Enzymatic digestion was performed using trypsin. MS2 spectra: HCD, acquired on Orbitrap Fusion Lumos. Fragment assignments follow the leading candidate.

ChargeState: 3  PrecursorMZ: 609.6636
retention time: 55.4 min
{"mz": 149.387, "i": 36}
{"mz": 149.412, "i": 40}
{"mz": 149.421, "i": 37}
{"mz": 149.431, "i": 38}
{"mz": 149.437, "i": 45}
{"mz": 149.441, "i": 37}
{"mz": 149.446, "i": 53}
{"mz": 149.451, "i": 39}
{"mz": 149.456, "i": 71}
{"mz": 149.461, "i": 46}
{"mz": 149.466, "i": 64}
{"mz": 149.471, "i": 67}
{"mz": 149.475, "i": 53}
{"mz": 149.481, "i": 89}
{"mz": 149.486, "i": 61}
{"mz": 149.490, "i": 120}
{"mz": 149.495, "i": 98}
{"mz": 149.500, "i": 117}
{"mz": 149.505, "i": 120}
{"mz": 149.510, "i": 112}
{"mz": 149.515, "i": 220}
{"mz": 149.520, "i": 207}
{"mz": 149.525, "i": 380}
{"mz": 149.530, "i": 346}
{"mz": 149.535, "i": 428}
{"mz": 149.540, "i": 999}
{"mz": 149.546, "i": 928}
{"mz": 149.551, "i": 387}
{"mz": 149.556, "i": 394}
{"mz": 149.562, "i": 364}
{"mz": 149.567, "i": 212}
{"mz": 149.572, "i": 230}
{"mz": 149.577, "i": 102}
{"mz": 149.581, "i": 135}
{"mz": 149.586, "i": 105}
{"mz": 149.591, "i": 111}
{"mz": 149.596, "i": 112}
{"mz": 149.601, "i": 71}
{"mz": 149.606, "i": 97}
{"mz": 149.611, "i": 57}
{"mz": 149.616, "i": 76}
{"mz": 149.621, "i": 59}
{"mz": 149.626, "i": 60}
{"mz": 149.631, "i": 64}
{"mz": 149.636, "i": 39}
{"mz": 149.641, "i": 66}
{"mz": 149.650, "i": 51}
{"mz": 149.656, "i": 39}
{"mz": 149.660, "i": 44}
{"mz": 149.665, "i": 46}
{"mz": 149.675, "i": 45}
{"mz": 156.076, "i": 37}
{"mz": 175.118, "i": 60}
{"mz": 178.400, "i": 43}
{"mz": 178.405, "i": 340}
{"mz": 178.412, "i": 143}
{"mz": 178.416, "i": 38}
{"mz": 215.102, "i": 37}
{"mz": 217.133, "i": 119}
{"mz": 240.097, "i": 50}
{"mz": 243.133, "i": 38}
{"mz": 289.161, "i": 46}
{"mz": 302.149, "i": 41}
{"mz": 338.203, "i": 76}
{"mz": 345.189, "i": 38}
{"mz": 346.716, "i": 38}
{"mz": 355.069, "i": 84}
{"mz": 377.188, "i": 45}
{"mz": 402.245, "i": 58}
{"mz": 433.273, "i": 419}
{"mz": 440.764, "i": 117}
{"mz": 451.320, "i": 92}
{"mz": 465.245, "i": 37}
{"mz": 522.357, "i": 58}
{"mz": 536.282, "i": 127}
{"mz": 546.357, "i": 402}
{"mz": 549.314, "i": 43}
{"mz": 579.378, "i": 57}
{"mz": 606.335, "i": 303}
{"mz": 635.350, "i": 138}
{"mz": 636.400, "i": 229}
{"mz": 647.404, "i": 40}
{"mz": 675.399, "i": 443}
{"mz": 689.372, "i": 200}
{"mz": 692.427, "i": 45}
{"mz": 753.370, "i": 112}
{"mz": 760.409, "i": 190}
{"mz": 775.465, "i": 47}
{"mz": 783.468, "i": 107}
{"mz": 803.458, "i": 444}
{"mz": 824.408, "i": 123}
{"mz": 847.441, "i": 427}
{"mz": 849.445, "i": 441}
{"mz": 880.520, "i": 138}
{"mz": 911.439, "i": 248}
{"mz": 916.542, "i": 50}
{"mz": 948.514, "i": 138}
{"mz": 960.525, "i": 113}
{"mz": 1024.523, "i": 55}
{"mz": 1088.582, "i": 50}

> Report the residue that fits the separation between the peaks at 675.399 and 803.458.
They sit 128.059 apart, and that matches glutamine (Q) (residue mass 128.059).

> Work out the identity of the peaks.
y1 +R (175.118) | y2 +N (289.161) | y3 +L (402.245) | y4 +F (549.314) | y5 +G (606.335) | y6 +M(ox) (753.370) | y6++ (377.188) | y7 +A (824.408) | y8 +S (911.439) | y9 +L (1024.523) | b1 +(tmtpro)-Q (433.273) | b2 +L (546.357) | b3 +E (675.399) | b4 +Q (803.458) | b5 +L (916.542) | y6-CH4SO (689.372) | y6-CH4SO++ (345.189) | y7-CH4SO (760.409) | y8-CH4SO (847.441) | y9-CH4SO (960.525) | y10-CH4SO (1088.582) | a3 (647.404) | a4 (775.465)

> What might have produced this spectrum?
(tmtpro)-QLEQLSAM(ox)GFLNR, 99%

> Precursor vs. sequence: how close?
m/z (calc) = 609.6633; error = +0.5 ppm.

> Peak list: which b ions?
b1, b2, b3, b4 and b5.